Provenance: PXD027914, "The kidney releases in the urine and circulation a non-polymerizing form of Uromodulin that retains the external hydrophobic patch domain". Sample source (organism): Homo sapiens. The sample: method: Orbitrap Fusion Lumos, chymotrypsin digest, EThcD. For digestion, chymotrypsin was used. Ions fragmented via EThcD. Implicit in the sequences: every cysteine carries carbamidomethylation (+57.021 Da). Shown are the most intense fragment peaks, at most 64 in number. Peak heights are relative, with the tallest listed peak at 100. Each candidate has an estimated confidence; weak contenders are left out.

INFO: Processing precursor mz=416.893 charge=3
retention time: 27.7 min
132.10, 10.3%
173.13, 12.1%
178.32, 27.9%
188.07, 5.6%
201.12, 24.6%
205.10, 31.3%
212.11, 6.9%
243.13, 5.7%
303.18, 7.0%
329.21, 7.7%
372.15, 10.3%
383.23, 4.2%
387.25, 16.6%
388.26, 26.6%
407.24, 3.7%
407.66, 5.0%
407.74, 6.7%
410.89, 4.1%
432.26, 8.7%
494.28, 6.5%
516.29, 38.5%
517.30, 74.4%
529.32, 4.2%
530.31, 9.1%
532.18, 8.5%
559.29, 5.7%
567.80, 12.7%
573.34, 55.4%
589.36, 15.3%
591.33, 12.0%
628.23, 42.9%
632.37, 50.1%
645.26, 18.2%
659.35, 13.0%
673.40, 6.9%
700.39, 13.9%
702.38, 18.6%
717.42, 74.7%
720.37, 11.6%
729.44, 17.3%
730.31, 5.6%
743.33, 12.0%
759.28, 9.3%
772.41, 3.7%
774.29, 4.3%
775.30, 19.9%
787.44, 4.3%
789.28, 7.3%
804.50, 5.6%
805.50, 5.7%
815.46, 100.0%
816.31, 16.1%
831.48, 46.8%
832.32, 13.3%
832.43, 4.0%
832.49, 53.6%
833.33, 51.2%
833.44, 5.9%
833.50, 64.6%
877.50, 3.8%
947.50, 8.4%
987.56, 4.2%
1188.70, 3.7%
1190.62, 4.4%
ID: ERNIEKISM[+15.9949]L 90%
Modifications: oxidation on M9 | Calculated monoisotopic mass: 1247.6544 Da | Backbone bonds with an ion: 6 of 9 | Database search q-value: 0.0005 | Taxon: Homo sapiens
Fragment assignments:
132.10  y1
591.33  z5
720.37  z6
947.50  z8
559.29  b9^2+
303.18  c2
530.31  c4
659.35  c5
787.44  c6
987.56  c8
494.28  c8^2+
567.80  c9^2+
410.89  parent-H2O^3+